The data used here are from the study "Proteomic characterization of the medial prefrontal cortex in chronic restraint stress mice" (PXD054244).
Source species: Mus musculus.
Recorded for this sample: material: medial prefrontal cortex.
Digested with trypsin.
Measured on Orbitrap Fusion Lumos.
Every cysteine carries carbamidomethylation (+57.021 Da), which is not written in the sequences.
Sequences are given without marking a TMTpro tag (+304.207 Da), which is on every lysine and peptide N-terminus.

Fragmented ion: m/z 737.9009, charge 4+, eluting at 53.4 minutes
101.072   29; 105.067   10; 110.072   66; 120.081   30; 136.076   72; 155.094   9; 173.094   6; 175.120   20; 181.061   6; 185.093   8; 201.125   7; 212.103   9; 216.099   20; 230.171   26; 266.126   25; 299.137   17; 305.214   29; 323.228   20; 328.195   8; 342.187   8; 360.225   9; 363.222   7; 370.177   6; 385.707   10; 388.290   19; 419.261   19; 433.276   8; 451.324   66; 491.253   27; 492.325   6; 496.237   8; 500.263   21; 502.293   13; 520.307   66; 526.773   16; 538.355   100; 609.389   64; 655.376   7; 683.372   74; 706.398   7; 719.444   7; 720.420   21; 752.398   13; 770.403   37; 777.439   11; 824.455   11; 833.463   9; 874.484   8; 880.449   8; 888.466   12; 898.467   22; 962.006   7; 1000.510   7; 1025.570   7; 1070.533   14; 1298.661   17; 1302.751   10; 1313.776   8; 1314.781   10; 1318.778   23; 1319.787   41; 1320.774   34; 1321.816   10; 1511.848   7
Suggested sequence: NTYSQTALDIVHQFTTSQASK [0.99]
Mods: only the fixed ones
Calculated monoisotopic mass: 2947.5536 Da
Precursor error: +7.1 ppm
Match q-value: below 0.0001
Organism: Mus musculus
Observed mass: 2947.574 Da
Order not shown by the fragments: T6-A7, L8-D9, I10-Q13, T15-Q18
Labelled peaks: y2 (538.355) | b3 (683.372) | imm Y (136.076) | y1 (451.324) | imm H (110.072) | b2 (520.307) | y3 (609.389) | b4 (770.403) | imm F (120.081) | intact tag (305.214) | imm Q (101.072) | internal-HQ (266.126) | b5 (898.467) | y4-NH3 (720.420) | internal-SQ (216.099) | b1 (419.261) | b9 (1298.661) | b7 (1070.533) | b4-H2O (752.398) | b2-H2O (502.293) | b13++ (888.466) | y4-H2O++ (360.225) | b5-H2O (880.449) | y13-H2O++ (874.484) | a3 (655.376) | b14++ (962.006) | y4-H2O (719.444) | internal-TA (173.094)